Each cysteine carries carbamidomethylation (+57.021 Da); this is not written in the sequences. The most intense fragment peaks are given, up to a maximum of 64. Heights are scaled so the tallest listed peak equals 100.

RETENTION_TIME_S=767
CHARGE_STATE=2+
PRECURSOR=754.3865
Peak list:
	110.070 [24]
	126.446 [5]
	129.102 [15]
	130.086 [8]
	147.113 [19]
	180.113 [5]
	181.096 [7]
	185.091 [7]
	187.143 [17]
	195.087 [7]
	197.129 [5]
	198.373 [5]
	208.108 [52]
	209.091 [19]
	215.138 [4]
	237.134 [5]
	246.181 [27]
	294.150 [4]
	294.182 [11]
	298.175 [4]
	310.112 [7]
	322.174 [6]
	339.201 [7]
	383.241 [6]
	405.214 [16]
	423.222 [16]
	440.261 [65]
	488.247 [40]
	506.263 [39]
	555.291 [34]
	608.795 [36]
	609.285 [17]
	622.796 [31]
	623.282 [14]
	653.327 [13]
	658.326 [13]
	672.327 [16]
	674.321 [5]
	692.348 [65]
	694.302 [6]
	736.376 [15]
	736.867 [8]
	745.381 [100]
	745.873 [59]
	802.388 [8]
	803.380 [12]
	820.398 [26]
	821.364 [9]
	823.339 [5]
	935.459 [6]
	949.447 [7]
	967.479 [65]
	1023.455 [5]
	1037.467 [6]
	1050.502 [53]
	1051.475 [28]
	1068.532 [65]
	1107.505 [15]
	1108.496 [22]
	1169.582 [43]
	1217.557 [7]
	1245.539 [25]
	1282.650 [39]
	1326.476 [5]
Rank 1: QPLTTFQHDGHVK
Probability correct: 0.99
Precursor error: +0.3 ppm; Explained intensity: 76%; Bonds covered: 10 of 12; Protein: Glutamate dehydrogenase (SMACR_07546, A0A8S9A0U9); Location: 279-291; Residues the ladder does not order: Q1-P2
Fragment annotation: 147.113 is y1; 246.181 is y2; 383.241 is y3; 440.261 is y4; 555.291 is y5; 692.348 is y6; 820.398 is y7; 967.479 is y8; 1169.582 is y10; 1282.650 is y11; 339.201 is b3; 1068.532 is b9; 129.102 is y1-H2O; 130.086 is y1-NH3; 802.388 is y7-H2O; 803.380 is y7-NH3; 949.447 is y8-H2O; 208.108 is b2-H2O; 209.091 is b2-NH3; 322.174 is b3-NH3; 423.222 is b4-NH3; 935.459 is b8-H2O; 1050.502 is b9-H2O; 1051.475 is b9-NH3; 1107.505 is b10-H2O; 1108.496 is b10-NH3; 622.796 is b11-H2O²⁺; 623.282 is b11-NH3²⁺; 672.327 is b12-H2O²⁺; 745.381 is precursor-H2O²⁺; 745.873 is precursor-NH3²⁺; 187.143 is internal-LT-CO; 195.087 is internal-GH; 197.129 is internal-LT-H2O; 215.138 is internal-LT; 237.134 is internal-HV; 310.112 is internal-HDG; 110.070 is immonium H

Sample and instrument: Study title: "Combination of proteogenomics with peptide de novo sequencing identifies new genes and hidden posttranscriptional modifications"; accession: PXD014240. Species of origin: Sordaria macrospora. Recorded for this sample: strain: R19027 (wild type); genotype: wild type; genome: PRJNA391581; material: mycelium; time: 7 days; medium: BMM liquid medium; method: trypsin digestion, pH 8. For digestion, trypsin was used.